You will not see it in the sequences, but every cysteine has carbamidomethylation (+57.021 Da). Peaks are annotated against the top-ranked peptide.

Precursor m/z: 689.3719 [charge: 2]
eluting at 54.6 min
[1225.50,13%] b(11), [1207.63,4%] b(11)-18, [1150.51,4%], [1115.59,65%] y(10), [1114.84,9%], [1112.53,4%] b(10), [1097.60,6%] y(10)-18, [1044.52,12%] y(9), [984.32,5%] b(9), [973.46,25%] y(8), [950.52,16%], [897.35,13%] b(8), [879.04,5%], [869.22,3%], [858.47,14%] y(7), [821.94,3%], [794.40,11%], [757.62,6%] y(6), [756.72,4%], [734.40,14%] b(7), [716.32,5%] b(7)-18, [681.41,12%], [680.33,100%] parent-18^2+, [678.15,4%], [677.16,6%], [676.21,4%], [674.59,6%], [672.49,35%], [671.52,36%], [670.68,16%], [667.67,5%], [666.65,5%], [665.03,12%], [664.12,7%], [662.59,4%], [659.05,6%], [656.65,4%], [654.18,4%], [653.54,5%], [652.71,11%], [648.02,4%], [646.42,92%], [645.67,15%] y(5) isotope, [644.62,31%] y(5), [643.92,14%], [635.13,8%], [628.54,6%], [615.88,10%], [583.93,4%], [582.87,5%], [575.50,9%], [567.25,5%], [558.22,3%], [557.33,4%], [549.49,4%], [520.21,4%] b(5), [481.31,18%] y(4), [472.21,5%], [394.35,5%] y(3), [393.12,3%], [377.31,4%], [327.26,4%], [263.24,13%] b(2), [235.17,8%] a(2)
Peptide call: YVAADTLYSQIK[Label:13C(6)] (confidence 0.99)
Chemical formula: C57[13C]6H98N14O20 | Precursor mass error: +0.7 ppm | Matched intensity: 47% | Protein's organism: Mus musculus

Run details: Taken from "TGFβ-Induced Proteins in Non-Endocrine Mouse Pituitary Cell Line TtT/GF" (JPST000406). The sample was obtained from Mus musculus. Recorded for this sample: strain: TtT/GF; material: cultured cells; silac mix: vehicle (light) and SB431542 TGFβ receptor I inhibitor (heavy); fraction: fraction 9. Proteins were proteolysed with trypsin. Run on LTQ Orbitrap. Fragment tolerance: 0.5 m/z.